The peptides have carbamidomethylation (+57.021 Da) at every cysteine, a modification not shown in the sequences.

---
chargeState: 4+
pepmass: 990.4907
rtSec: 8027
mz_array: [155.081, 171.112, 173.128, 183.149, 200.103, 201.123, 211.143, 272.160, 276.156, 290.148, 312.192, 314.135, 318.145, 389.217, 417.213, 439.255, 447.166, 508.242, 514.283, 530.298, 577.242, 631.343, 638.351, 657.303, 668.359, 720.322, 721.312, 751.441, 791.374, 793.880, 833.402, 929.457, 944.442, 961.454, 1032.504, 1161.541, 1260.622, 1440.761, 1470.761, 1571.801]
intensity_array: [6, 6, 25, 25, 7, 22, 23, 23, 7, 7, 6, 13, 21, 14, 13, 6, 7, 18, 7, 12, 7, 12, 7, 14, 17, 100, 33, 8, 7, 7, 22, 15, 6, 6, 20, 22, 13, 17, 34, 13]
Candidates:
1. TVALETAQDPITCNAICPGYVLTPLVEAQIPDTMEK, probability 90%
Modified residues: only the fixed ones
Precursor mass error: -1.9 ppm
Intensity explained: 84%
Protein match: D-beta-hydroxybutyrate dehydrogenase (bdh-1, Q5LRR0)
Residues: 165-200
Observed mass: 3957.934 Da
Order not fixed by the main ion series: T1-V2, L4-E5, T6-D9, P10-L22, P24-L25, P31-D32, T33-M34, E35-K36
Peak identities: int(PG) 155.081 | int(VA) 171.112 | a2+ 173.128 | int(PI-CO) 183.149 | int(AQ) 200.103 | b2+ 201.123 | int(PI) 211.143 | b3+ 272.160 | y2+ 276.156 | int(PIT) 312.192 | int(PDT) 314.135 | int(PGY) 318.145 | y7++ 417.213 | int(PLVE) 439.255 | int(TCNA) 447.166 | y4+ 508.242 | b5+ 514.283 | int(PGYVL) 530.298 | int(PGYVLT) 631.343 | int(PLVEAQ) 638.351 | int(PITCNA) 657.303 | b7-H2O+ 668.359 | y6+ 720.322 | y7+ 833.402 | b9+ 929.457 | y8-NH3+ 944.442 | y8+ 961.454 | y9+ 1032.504 | y10+ 1161.541 | y11+ 1260.622 | y13+ 1470.761 | y14+ 1571.801

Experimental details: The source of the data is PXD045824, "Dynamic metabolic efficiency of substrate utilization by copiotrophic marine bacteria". Organisms in this study: Alteromonas macleodii and Ruegeria pomeroyi DSS-3. Recorded for this sample: strain: DSS-3; material: cells; medium: acetate. Cleavage enzyme: trypsin. The mass spectrometer was Orbitrap Fusion.